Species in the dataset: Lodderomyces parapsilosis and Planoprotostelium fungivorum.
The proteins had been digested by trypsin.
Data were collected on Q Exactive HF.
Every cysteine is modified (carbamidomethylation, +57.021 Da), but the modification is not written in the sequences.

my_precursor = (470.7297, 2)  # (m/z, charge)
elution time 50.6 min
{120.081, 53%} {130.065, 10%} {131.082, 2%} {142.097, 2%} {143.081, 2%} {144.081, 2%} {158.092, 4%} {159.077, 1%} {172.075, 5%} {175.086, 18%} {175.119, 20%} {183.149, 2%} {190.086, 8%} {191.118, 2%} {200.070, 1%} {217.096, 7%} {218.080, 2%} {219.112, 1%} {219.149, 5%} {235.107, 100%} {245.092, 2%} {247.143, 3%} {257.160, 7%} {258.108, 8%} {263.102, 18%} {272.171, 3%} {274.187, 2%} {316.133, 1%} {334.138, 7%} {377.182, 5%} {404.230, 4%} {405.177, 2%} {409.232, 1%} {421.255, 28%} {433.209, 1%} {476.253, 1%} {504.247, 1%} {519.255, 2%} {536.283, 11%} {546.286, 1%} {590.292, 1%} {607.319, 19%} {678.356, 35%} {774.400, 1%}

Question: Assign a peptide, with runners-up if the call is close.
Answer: DFAADFVR (prob. 99%)

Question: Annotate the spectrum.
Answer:
m/z 120.081: immonium F
m/z 143.081: AA internal
m/z 158.092: y1-NH3
m/z 175.119: y1
m/z 191.118: FA-CO internal
m/z 219.112: FA internal
m/z 219.149: FV-CO internal
m/z 235.107: a2
m/z 245.092: b2-H2O
m/z 247.143: FV internal
m/z 257.160: y2-NH3
m/z 258.108: AAD internal
m/z 263.102: b2
m/z 274.187: y2
m/z 334.138: b3
m/z 377.182: a4
m/z 404.230: y3-NH3
m/z 405.177: b4
m/z 421.255: y3
m/z 433.209: ADFV internal
m/z 519.255: y4-NH3
m/z 536.283: y4
m/z 590.292: y5-NH3
m/z 607.319: y5
m/z 678.356: y6

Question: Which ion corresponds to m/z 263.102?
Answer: The ion at m/z 263.102 is b2, corresponding to the first 2 residues (DF), charge 1+.